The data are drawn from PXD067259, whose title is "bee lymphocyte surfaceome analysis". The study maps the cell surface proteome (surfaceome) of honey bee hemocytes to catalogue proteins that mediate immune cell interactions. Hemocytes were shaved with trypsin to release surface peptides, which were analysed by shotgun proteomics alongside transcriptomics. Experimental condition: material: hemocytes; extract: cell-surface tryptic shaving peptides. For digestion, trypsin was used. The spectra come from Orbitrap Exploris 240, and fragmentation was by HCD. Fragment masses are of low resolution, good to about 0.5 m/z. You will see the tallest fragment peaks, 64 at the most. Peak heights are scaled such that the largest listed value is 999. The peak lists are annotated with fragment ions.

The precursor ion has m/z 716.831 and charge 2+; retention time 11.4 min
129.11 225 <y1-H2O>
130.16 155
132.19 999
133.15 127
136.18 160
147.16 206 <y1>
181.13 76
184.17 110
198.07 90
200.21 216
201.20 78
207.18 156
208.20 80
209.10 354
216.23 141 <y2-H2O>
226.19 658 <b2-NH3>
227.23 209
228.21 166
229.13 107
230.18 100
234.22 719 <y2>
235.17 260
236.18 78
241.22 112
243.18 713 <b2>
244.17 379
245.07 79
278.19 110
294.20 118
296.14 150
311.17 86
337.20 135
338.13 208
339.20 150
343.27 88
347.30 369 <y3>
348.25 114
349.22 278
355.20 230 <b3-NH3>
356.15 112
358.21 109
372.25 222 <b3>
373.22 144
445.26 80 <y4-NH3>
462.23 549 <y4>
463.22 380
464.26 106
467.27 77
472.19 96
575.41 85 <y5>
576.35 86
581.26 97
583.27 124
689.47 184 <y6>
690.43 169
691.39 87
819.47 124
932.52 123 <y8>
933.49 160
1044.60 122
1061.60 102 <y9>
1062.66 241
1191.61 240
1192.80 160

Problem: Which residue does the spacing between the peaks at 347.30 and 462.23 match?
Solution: The residue matching the gap of 114.93 is aspartate (D), residue mass 115.03.

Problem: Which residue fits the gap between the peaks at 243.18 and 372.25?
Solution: The two peaks differ by 129.07; this matches glutamate (E), residue mass 129.04.

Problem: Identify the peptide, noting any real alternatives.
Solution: NQEENENIDLSK
Reliability: firm, 99%

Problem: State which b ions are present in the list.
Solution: b2 and b3.

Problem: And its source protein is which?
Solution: Bee antiviral protein-1 (bap-1, A0A222LPT2), residues 1172 to 1183; number of other genes with the same peptide: 1.

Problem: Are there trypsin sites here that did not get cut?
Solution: There are none.